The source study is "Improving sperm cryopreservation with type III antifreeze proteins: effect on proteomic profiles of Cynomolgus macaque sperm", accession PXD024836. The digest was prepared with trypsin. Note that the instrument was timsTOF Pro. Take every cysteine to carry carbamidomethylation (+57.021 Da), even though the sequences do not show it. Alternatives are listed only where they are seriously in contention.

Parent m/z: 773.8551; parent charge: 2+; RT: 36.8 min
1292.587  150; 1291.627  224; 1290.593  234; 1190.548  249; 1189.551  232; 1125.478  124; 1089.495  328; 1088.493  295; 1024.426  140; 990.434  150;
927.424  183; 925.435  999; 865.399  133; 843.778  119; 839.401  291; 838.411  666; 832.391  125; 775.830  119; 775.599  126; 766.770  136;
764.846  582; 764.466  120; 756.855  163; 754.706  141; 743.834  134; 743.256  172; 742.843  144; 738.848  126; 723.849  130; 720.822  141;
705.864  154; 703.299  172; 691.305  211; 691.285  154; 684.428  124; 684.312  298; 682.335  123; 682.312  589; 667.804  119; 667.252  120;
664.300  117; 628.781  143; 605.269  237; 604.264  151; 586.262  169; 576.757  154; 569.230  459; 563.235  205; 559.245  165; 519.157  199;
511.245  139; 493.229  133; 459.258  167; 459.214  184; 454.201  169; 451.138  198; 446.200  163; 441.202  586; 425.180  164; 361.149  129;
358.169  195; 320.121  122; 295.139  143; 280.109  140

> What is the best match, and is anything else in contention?
AGQTTYSGVIDCFK
Match probability: 99%
Other candidates: none

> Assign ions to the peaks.
358.17 b4; 441.20 b5-H2O; 454.20 y3; 459.21 b5; 569.23 y4; 586.26 y10-H2O²⁺; 604.26 b6-H2O; 664.30 y5-H2O; 682.31 y5; 691.31 b7-H2O; 764.85 p-H2O²⁺; 838.41 y7; 865.40 b9; 925.44 y8; 1088.49 y9; 1089.50 y9 M+1; 1189.55 y10; 1190.55 y10 M+1; 1290.59 y11

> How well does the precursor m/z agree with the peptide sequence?
The m/z should be 773.8639 in theory, so the error is -11.4 ppm.

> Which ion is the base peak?
The ion at m/z 925.435 is y8, corresponding to the last 8 residues (SGVIDCFK), charge 1+.

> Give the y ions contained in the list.
y3, y4, y5, y7, y8, y9, y10 and y11.